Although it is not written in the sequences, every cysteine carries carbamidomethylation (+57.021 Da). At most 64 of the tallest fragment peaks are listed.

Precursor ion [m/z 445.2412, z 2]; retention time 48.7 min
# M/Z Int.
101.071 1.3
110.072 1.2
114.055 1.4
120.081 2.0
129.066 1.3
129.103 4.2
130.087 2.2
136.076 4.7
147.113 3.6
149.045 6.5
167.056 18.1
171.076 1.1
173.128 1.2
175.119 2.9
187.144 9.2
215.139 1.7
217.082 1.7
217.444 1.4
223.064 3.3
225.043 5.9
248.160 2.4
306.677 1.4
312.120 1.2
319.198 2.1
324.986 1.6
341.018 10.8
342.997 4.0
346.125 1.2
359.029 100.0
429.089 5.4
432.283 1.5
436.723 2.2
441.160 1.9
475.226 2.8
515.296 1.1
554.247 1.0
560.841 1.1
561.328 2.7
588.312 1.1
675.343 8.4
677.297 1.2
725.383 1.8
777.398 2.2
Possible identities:
1. TISLGAGDR (confidence 90%)
Elemental formula: C36H64N12O14 | Monoisotopic mass: 888.4665 Da | Error: +1.5 ppm | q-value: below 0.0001 | From protein: Myotubularin-related protein 5 (SBF1, O95248) | Position in protein: 186-194 | Organism: Homo sapiens
Ions assigned: [(175.119, "y1"), (475.226, "y5"), (588.312, "y6"), (675.343, "y7"), (215.139, "b2"), (187.144, "a2"), (436.723, "precursor-NH3++")]

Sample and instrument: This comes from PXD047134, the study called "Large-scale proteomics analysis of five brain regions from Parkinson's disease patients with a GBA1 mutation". This sample is of Homo sapiens origin. The sample: material: brain tissue; clinical group: idiopathic Parkinson's disease. Protease used: trypsin. Acquisition details: instrument Q Exactive HF, fragmentation HCD.